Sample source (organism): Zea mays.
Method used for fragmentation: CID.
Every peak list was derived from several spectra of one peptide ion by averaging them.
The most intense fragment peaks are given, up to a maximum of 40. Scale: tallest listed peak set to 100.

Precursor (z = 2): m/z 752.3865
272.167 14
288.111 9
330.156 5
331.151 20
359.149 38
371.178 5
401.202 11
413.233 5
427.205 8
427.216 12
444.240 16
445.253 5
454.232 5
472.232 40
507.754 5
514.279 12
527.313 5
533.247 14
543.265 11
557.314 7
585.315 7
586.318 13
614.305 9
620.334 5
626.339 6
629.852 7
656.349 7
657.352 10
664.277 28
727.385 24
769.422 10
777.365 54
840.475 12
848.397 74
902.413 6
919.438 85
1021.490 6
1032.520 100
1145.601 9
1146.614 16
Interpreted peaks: 272.167 (y2); 533.247 (y4); 664.277 (y5); 777.365 (y6); 848.397 (y7); 919.438 (y8); 1032.520 (y9); 1145.601 (y10); 288.111 (b3); 359.149 (b4); 472.232 (b5); 585.315 (b6); 656.349 (b7); 727.385 (b8); 840.475 (b9); 902.413 (y8-NH3); 507.754 (y9-H2O 2+); 331.151 (a4); 444.240 (a5); 557.314 (a6); 401.202 (internal TDAI); 413.233 (internal DAIL)
Peptide: ATDAILAALMC(cam)TPR
Estimated probability: 0.99
Modifications: carbamidomethylation on C11; Intensity explained: 79%; Cleavages seen: 9 of 13